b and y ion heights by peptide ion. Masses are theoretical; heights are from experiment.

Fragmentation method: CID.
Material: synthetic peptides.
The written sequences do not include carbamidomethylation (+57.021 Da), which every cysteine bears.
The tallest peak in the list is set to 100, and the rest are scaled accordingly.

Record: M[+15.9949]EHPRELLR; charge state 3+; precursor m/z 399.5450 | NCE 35
175.119 : 5 [y_1+] | 201.147 : 1 [y_3++] | 256.102 : 1 [b_4++] | 265.668 : 1 [y_4++] | 277.085 : 7 [b_2+] | 288.203 : 2 [y_2+] | 334.153 : 4 [b_5++] | 343.719 : 7 [y_5++] | 392.245 : 100 [y_6++] | 401.287 : 1 [y_3+] |
414.144 : 12 [b_3+] | 455.216 : 3 [b_7++] | 460.775 : 77 [y_7++] | 511.758 : 2 [b_8++] | 525.296 : 15 [y_8++] | 530.330 : 24 [y_4+] | 667.298 : 1 [b_5+] | 686.431 : 1 [y_5+] | 783.484 : 1 [y_6+] | 796.341 : 1 [b_6+] |
909.425 : 1 [b_7+]

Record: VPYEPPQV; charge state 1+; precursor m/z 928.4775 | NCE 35
343.198 : 10 [y_3+] | 360.192 : 1 [b_3+] | 440.250 : 100 [y_4+] | 489.234 : 2 [b_4+] | 569.293 : 3 [y_5+] | 586.287 : 5 [b_5+] | 683.340 : 1 [b_6+] | 732.356 : 1 [y_6+] | 811.398 : 11 [b_7+] | 829.409 : 9 [y_7+]

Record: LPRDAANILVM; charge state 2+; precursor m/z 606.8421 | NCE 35
211.144 : 1 [b_2+] | 249.127 : 12 [y_2+] | 277.158 : 1 [b_5++] | 362.211 : 3 [y_3+] | 367.245 : 2 [b_3+] | 369.698 : 3 [b_7++] | 426.240 : 19 [b_8++] | 475.295 : 2 [y_4+] | 482.272 : 1 [b_4+] | 482.782 : 56 [b_9++] |
501.774 : 1 [y_9++] | 532.317 : 100 [b_10++] | 550.300 : 1 [y_10++] | 553.309 : 2 [b_5+] | 589.338 : 5 [y_5+] | 624.346 : 2 [b_6+] | 660.375 : 1 [y_6+] | 731.412 : 1 [y_7+] | 738.389 : 6 [b_7+] | 846.439 : 1 [y_8+] |
851.473 : 19 [b_8+] | 964.557 : 32 [b_9+] | 1002.540 : 1 [y_9+] | 1063.626 : 3 [b_10+] | 1099.593 : 1 [y_10+]

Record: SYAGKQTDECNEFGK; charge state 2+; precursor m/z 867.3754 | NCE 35
251.103 : 5 [b_2+] | 322.140 : 8 [b_3+] | 351.203 : 36 [y_3+] | 426.198 : 7 [b_8++] | 480.245 : 6 [y_4+] | 550.222 : 6 [y_9++] | 594.288 : 23 [y_5+] | 614.251 : 7 [y_10++] | 627.756 : 3 [b_11++] | 635.315 : 63 [b_6+] |
678.298 : 91 [y_11++] | 706.809 : 50 [y_12++] | 736.362 : 17 [b_7+] | 742.328 : 100 [y_13++] | 754.319 : 49 [y_6+] | 765.812 : 9 [b_13++] | 794.323 : 7 [b_14++] | 823.859 : 25 [y_14++] | 851.389 : 73 [b_8+] | 883.361 : 97 [y_7+] |
980.432 : 24 [b_9+] | 998.388 : 37 [y_8+] | 1099.436 : 98 [y_9+] | 1140.463 : 5 [b_10+] | 1227.495 : 94 [y_10+] | 1254.505 : 21 [b_11+] | 1355.590 : 10 [y_11+] | 1383.548 : 29 [b_12+] | 1412.611 : 16 [y_12+] | 1530.617 : 21 [b_13+] |
1587.638 : 7 [b_14+]

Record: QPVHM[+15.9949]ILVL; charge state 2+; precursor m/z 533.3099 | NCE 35
226.119 : 1 [b_2+] | 231.170 : 20 [y_2+] | 305.144 : 1 [b_5++] | 325.187 : 1 [b_3+] | 344.254 : 3 [y_3+] | 361.686 : 1 [b_6++] | 371.220 : 1 [y_6++] | 418.228 : 21 [b_7++] | 420.754 : 1 [y_7++] | 457.338 : 1 [y_4+] |
462.246 : 1 [b_4+] | 467.763 : 100 [b_8++] | 469.281 : 1 [y_8++] | 604.374 : 1 [y_5+] | 609.281 : 1 [b_5+] | 722.365 : 2 [b_6+] | 741.433 : 1 [y_6+] | 835.449 : 14 [b_7+] | 840.501 : 1 [y_7+] | 934.518 : 3 [b_8+] |
937.554 : 1 [y_8+]

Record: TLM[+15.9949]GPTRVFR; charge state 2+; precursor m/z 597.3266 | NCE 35
175.119 : 23 [y_1+] | 215.139 : 13 [b_2+] | 322.187 : 9 [y_2+] | 362.174 : 11 [b_3+] | 387.202 : 6 [b_7++] | 388.232 : 13 [y_6++] | 416.743 : 47 [y_7++] | 419.196 : 8 [b_4+] | 421.256 : 17 [y_3+] | 436.737 : 12 [b_8++] |
490.261 : 30 [y_8++] | 510.271 : 14 [b_9++] | 516.249 : 9 [b_5+] | 577.357 : 14 [y_4+] | 617.296 : 2 [b_6+] | 678.405 : 3 [y_5+] | 773.397 : 20 [b_7+] | 775.457 : 11 [y_6+] | 832.479 : 9 [y_7+] | 872.466 : 21 [b_8+] |
979.514 : 12 [y_8+] | 1019.534 : 100 [b_9+] | 1092.598 : 1 [y_9+]

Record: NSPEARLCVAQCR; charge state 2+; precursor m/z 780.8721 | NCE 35
299.135 : 1 [b_3+] | 328.162 : 1 [b_6++] | 335.150 : 5 [y_2+] | 397.176 : 1 [y_6++] | 428.178 : 4 [b_4+] | 453.718 : 5 [y_7++] | 463.208 : 9 [y_3+] | 499.215 : 4 [b_5+] | 514.253 : 4 [b_9++] | 531.768 : 3 [y_8++] |
534.245 : 19 [y_4+] | 567.287 : 100 [y_9++] | 613.801 : 5 [b_11++] | 631.808 : 4 [y_10++] | 633.314 : 15 [y_5+] | 655.316 : 7 [b_6+] | 680.335 : 22 [y_11++] | 693.816 : 5 [b_12++] | 723.851 : 10 [y_12++] | 768.400 : 11 [b_7+] |
793.344 : 21 [y_6+] | 906.428 : 27 [y_7+] | 928.431 : 4 [b_8+] | 1027.499 : 12 [b_9+] | 1062.530 : 1 [y_8+] | 1098.536 : 13 [b_10+] | 1133.567 : 1 [y_9+] | 1226.595 : 13 [b_11+] | 1359.662 : 3 [y_11+] | 1386.625 : 10 [b_12+]